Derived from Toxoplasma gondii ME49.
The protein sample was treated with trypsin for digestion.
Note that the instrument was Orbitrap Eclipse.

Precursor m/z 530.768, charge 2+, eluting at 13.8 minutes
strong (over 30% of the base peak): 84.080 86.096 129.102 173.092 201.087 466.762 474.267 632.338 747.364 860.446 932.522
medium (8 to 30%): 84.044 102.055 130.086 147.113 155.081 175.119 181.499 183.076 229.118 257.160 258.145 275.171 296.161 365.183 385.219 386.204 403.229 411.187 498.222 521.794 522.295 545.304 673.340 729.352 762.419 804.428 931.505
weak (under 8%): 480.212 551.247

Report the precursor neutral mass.
First m/z − 1.00728, then × 2: 1059.521 Da.

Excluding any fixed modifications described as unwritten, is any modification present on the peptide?
No modifications to list.

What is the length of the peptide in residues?
10 residues long.

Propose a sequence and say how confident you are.
1) EALDSAAQQK - 99%

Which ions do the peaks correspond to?
84.04 (imm(E-H2O)), 84.08 (imm(K-NH3)), 86.10 (imm(L/I)), 102.06 (a1), 129.10 (y1-H2O), 130.09 (y1-NH3), 147.11 (y1), 173.09 (a2), 183.08 (b2-H2O), 201.09 (b2), 229.12 (int(LD)), 257.16 (y2-H2O), 258.15 (y2-NH3), 275.17 (y2), 296.16 (b3-H2O), 365.18 (y7-H2O++), 385.22 (y3-H2O), 386.20 (y3-NH3), 403.23 (y3), 411.19 (b4-H2O), 474.27 (y4), 498.22 (b5-H2O), 545.30 (y5), 632.34 (y6), 729.35 (y7-H2O), 747.36 (y7), 860.45 (y8)

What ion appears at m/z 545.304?
At m/z 545.304: y5, corresponding to the last 5 residues (AAQQK), charge 1+.

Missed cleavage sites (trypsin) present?
No missed cleavages.

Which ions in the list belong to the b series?
b2.